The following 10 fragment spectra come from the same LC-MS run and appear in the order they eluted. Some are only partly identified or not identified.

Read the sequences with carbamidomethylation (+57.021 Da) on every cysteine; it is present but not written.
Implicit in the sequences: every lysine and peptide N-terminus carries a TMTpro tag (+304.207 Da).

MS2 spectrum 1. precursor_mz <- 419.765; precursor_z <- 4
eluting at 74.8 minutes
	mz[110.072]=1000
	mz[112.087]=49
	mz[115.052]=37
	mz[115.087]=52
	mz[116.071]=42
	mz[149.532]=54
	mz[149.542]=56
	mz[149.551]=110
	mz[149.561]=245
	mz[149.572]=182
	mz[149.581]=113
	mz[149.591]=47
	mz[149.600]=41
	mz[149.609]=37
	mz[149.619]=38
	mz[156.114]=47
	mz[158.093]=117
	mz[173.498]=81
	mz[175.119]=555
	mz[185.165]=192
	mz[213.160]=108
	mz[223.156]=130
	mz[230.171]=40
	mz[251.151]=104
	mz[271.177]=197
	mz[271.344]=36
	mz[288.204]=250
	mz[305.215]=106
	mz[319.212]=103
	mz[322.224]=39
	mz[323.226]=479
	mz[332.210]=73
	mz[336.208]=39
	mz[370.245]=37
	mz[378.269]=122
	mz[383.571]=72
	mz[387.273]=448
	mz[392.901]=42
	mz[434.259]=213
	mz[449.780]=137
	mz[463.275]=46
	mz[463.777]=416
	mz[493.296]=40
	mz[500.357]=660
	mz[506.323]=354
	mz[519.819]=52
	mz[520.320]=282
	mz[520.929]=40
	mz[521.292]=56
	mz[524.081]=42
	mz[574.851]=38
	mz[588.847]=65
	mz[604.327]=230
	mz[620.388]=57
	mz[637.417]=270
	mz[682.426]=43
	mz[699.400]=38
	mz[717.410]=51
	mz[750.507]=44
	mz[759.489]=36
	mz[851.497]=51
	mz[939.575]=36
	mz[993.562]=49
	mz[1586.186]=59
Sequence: VHSQVAIVSK
Assignment confidence: 0.75
Alternative assignments: none of these (confidence 0.25)
Matched peaks:
- immonium H, 110.072
- b2^2+, 271.177
- tag ion, 305.215
- y3^2+, 319.212
- b6^2+, 463.777
- b7^2+, 520.320
- y3-NH3, 620.388
- y3, 637.417
- y4, 750.507

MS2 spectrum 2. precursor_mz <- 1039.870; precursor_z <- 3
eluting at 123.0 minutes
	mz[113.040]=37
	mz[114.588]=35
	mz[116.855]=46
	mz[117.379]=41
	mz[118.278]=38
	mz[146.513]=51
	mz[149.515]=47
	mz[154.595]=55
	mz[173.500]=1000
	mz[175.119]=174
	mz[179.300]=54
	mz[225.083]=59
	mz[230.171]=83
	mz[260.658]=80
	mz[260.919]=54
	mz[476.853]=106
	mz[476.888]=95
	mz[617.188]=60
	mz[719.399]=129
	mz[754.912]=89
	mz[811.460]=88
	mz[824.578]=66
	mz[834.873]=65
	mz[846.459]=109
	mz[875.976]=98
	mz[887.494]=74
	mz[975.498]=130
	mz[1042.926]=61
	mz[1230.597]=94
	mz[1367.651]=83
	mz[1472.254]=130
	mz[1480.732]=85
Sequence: GEKEQQEAIEHIDEVQNEIDR
Assignment confidence: 0.90
Alternative assignments: none
Chemical formula: C119[13C]14H215N33[15N]4O48 | Bond coverage: 6 of 20 | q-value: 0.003
Matched peaks:
- y1, 175.119
- b7^2+, 719.399
- b8^2+, 754.912
- b9^2+, 811.460
- b10^2+, 875.976
- y10, 1230.597
- y11, 1367.651
- b20^2+, 1472.254

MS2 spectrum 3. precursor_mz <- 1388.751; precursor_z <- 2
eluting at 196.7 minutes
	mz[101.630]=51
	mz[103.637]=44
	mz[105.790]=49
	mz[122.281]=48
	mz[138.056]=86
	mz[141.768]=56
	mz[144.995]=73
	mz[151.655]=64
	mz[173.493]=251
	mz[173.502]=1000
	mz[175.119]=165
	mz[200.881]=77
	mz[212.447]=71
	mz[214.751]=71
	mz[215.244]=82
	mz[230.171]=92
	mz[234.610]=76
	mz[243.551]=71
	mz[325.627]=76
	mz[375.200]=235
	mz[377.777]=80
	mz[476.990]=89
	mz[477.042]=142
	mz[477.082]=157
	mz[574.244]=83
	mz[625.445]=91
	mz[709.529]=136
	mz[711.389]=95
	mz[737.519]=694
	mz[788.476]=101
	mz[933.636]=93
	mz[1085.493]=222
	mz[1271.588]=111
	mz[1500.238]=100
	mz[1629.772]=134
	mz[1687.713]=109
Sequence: KPVVDCVVSVPSFYTDAER
Assignment confidence: 0.90
Alternative assignments: none
Chemical formula: C112[13C]14H200N26[15N]4O37S | Bond coverage: 7 of 18 | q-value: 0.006 | Species: Mus musculus
Matched peaks:
- y1, 175.119
- y3, 375.200
- y5-NH3, 574.244
- a1, 709.529
- b1, 737.519
- b3, 933.636
- y9, 1085.493
- y11, 1271.588
- y14, 1629.772

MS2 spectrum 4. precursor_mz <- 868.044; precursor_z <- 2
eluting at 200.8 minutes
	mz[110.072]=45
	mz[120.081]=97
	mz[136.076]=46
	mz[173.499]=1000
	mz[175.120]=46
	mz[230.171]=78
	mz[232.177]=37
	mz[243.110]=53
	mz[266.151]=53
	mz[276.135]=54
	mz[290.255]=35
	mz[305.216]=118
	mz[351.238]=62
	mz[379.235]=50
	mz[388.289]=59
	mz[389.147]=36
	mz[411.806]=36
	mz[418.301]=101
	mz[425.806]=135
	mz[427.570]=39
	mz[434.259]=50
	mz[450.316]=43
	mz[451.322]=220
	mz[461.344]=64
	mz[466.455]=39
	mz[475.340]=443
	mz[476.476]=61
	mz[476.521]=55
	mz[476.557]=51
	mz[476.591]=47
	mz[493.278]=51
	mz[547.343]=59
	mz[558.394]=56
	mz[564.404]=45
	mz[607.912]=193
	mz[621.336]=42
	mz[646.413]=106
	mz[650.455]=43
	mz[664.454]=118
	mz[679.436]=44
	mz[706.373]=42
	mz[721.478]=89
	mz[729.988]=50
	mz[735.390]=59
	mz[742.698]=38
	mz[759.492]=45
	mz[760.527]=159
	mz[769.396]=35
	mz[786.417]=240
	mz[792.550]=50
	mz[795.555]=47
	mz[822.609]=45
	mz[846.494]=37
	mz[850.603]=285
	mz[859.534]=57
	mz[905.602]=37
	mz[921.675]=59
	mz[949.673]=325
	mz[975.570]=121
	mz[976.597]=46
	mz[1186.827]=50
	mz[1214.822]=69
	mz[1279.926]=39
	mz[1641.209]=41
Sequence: ELVITDPVIK
Assignment confidence: 0.90
Alternative assignments: none
Chemical formula: C68[13C]14H141N13[15N]4O22 | Bond coverage: 7 of 9 | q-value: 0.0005 | Species: Mus musculus
Matched peaks:
- tag ion, 305.216
- b1, 434.259
- y1, 451.322
- b2, 547.343
- y2, 564.404
- b3, 646.413
- b4, 759.492
- y4, 760.527
- p-NH3^2+, 859.534
- b6, 975.570
- y6, 976.597

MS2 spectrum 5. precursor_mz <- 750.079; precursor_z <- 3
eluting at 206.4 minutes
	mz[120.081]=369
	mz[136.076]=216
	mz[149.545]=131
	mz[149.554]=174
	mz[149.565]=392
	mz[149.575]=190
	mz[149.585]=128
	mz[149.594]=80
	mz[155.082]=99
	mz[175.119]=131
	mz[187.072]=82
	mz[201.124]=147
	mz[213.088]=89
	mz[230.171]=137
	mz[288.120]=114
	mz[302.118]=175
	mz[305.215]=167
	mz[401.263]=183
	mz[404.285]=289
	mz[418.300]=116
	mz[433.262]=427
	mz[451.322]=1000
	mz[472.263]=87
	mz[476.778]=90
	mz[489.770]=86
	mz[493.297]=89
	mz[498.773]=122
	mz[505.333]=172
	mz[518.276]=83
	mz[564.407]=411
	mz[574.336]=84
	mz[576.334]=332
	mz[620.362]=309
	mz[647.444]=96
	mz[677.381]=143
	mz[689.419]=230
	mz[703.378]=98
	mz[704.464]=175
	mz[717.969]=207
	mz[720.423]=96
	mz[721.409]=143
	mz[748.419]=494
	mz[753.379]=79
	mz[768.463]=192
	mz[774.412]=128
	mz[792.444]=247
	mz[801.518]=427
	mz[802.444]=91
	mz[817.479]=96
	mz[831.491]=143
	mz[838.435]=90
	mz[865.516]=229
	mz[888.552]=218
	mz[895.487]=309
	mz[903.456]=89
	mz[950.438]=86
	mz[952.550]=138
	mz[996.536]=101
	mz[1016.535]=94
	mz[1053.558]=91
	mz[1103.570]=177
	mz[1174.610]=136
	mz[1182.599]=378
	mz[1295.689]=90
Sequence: EAAIQGSLASLEAEQASIR
Assignment confidence: 0.90
Alternative assignments: none
Chemical formula: C89[13C]7H163N25[15N]2O34 | Bond coverage: 11 of 18 | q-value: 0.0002 | Species: Mus musculus
Matched peaks:
- y1, 175.119
- tag ion, 305.215
- y5, 574.336
- b3, 576.334
- b4, 689.419
- y6, 703.378
- y7, 774.412
- b5, 817.479
- y8, 903.456
- y9, 1016.535
- y10, 1103.570
- y11, 1174.610

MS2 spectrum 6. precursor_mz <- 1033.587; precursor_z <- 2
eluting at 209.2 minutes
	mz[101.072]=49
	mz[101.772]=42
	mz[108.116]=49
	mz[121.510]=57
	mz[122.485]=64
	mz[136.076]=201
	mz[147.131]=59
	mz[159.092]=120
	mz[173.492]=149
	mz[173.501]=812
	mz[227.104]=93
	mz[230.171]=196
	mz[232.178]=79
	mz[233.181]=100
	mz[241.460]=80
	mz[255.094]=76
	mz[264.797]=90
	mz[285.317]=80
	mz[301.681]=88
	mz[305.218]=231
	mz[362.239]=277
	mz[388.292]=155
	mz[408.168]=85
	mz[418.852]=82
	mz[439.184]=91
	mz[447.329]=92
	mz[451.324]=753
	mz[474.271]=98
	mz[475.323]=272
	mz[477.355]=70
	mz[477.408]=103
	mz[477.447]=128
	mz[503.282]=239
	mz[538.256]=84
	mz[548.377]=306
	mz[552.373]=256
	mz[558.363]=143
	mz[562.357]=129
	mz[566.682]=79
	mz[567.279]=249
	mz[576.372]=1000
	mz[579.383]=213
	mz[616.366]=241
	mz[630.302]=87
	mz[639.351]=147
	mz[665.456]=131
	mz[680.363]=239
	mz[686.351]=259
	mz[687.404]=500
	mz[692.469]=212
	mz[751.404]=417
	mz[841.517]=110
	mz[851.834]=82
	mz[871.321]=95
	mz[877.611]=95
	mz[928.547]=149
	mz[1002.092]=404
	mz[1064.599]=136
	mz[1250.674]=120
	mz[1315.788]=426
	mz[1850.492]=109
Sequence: M(ox)DLAPPEDVLLTK
Assignment confidence: 0.99
Alternative assignments: none
Chemical formula: C80[13C]14H158N16[15N]4O28S | Bond coverage: 7 of 12 | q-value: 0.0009 | Species: Mus musculus
Matched peaks:
- tag ion, 305.218
- internal-PPED, 439.184
- y1, 451.324
- b2-CH4SO, 503.282
- internal-PPEDV, 538.256
- y2, 552.373
- b2, 567.279
- b3-CH4SO, 616.366
- y3, 665.456
- b3, 680.363
- b4-CH4SO, 687.404
- b4, 751.404
- y5, 877.611
- y9, 1315.788
Likely interfering peptide: GLTPPASYNADGEQAAWENELQK, 3+, precursor 1033.20. Ions: b2 475.323, b3 576.372, y2 579.383, y3 692.469, b6 841.517, b7 928.547, y6 1064.599, y7 1250.674

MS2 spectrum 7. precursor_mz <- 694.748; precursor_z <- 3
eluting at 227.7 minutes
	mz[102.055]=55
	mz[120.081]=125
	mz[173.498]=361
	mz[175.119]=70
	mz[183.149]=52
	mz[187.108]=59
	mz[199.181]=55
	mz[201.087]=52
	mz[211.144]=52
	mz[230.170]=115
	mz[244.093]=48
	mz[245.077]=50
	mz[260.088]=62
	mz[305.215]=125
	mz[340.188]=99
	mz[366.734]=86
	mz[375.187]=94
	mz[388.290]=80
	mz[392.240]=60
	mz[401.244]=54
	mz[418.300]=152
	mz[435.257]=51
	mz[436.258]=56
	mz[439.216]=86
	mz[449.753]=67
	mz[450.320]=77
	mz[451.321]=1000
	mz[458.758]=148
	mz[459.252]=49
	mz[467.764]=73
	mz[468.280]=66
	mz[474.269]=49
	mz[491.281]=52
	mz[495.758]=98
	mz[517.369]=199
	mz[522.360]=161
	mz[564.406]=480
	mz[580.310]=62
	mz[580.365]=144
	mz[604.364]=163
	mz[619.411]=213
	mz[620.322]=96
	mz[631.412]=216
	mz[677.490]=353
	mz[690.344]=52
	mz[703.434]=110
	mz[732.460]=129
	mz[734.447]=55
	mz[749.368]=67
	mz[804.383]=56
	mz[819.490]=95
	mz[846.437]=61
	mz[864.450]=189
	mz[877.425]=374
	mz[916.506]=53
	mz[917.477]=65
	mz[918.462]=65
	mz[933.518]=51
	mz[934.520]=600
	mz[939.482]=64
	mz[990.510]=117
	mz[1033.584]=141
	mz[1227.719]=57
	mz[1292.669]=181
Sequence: IVNTSDVSDGILLK
Assignment confidence: 0.99
Alternative assignments: none
Chemical formula: C80[13C]14H162N18[15N]4O29 | Bond coverage: 11 of 13 | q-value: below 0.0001 | Species: Mus musculus
Matched peaks:
- internal-VS, 187.108
- internal-SDG, 260.088
- tag ion, 305.215
- b1, 418.300
- y1, 451.321
- b2, 517.369
- y2, 564.406
- b3, 631.412
- y3, 677.490
- b4, 732.460
- b5, 819.490
- b6-H2O, 916.506
- b6, 934.520
- b7, 1033.584
- b10, 1292.669

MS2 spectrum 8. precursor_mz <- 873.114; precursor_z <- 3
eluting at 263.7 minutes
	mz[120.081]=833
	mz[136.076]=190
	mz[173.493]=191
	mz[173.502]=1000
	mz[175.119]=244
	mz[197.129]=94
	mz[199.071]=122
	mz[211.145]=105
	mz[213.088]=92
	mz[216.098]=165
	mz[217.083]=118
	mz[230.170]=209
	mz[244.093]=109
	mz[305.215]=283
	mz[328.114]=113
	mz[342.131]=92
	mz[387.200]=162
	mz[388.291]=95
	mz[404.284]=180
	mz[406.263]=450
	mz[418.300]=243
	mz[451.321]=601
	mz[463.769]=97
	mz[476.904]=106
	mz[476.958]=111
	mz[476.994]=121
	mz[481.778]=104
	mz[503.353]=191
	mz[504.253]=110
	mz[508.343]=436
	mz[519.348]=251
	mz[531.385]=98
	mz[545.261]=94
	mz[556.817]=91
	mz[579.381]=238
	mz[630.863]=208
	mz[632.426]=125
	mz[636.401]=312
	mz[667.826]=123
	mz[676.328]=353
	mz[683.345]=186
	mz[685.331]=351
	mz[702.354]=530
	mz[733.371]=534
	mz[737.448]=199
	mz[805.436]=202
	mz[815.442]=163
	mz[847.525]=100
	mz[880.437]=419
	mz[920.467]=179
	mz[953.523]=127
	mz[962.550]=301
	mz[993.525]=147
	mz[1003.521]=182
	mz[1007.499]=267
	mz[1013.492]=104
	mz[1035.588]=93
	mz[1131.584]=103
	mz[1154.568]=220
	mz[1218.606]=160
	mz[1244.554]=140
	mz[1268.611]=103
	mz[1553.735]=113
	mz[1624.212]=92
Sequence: ILTSQDVQALACGLCPAQPDR
Assignment confidence: 0.90
Alternative assignments: none
Chemical formula: C104[13C]7H186N30[15N]2O36S2 | Bond coverage: 10 of 20 | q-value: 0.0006 | Species: Mus musculus
Matched peaks:
- y1, 175.119
- tag ion, 305.215
- y3, 387.200
- b1, 418.300
- b2, 531.385
- b3, 632.426
- y6, 683.345
- b5, 847.525
- b6, 962.550
- y9, 1013.492
- y11, 1244.554

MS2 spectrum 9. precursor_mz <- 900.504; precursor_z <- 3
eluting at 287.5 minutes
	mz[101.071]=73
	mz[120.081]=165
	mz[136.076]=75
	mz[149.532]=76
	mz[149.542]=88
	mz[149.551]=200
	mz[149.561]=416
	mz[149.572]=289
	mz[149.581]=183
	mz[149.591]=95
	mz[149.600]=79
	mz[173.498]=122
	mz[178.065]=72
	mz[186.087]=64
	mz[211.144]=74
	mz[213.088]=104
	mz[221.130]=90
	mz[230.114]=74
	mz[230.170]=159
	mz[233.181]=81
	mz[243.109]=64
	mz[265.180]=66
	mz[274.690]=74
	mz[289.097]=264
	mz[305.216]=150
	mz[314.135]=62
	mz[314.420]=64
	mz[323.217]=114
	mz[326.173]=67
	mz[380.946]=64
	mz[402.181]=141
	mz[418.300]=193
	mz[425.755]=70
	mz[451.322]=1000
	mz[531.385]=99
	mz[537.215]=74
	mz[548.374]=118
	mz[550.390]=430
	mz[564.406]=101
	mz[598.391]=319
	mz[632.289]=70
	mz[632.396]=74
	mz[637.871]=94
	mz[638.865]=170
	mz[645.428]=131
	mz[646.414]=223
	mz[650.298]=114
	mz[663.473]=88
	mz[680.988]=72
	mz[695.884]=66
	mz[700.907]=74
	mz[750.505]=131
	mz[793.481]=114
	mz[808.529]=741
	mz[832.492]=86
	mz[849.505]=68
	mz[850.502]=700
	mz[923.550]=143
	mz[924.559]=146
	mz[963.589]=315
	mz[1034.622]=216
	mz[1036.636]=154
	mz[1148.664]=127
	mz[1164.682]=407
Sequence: LIDFGIANQMQPDTTSIVK
Assignment confidence: 0.99
Alternative assignments: none
Chemical formula: C108[13C]14H201N25[15N]4O36S | Bond coverage: 13 of 18 | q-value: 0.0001 | Species: Mus musculus
Matched peaks:
- immonium Q, 101.071
- immonium F, 120.081
- internal-AN, 186.087
- internal-PD, 213.088
- internal-NQ, 243.109
- tag ion, 305.216
- internal-PDT, 314.135
- b1, 418.300
- y1, 451.322
- b2, 531.385
- y2, 550.390
- y9-H2O^2+, 637.871
- b3, 646.414
- y3, 663.473
- y4, 750.505
- b4, 793.481
- b5-H2O, 832.492
- b5, 850.502
- b6, 963.589
- b7, 1034.622
- b8, 1148.664
- y8, 1164.682

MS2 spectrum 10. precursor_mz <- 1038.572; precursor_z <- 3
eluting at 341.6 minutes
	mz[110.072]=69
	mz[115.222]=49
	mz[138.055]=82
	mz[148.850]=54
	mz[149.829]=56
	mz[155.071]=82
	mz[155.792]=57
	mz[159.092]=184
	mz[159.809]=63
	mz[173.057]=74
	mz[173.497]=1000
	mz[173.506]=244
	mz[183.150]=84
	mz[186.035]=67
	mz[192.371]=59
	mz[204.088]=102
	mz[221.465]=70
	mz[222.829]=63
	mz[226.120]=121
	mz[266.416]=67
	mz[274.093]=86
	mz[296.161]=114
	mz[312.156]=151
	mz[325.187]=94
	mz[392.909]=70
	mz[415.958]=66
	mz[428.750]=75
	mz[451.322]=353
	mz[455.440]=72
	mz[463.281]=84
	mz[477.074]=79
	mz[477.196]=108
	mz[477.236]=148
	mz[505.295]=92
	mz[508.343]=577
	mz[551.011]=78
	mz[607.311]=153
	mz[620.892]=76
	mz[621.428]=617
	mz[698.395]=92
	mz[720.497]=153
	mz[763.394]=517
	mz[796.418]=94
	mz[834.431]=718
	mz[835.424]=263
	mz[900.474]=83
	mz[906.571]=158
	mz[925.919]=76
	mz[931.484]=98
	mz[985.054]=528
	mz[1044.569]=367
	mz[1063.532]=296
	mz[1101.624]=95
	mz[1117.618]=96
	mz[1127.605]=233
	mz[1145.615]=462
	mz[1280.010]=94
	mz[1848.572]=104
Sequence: TGQGDAPLTPPTPVDLDLDWVLGK
Assignment confidence: 0.90
Alternative assignments: none
Chemical formula: C129[13C]14H227N29[15N]4O43 | Bond coverage: 11 of 23 | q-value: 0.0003 | Species: Mus musculus
Matched peaks:
- immonium W, 159.092
- internal-GD, 173.057
- internal-TPP, 296.161
- internal-PVD, 312.156
- y1, 451.322
- b2, 463.281
- y2, 508.343
- internal-PPTPVD, 607.311
- y3, 621.428
- y4, 720.497
- b5, 763.394
- b6, 834.431
- y5, 906.571
- b7, 931.484
- y15^2+, 985.054
- b8, 1044.569
- a9, 1117.618
- b9-H2O, 1127.605
- b9, 1145.615

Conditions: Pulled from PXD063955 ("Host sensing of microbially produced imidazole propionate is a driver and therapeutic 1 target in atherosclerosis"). Sample origin: Mus musculus. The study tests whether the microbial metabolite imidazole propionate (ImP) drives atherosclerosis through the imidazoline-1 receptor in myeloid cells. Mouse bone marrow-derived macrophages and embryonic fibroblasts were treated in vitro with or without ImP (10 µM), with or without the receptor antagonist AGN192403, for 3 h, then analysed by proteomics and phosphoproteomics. The proteins were cleaved with trypsin. Data were collected with HCD fragmentation on Orbitrap Fusion.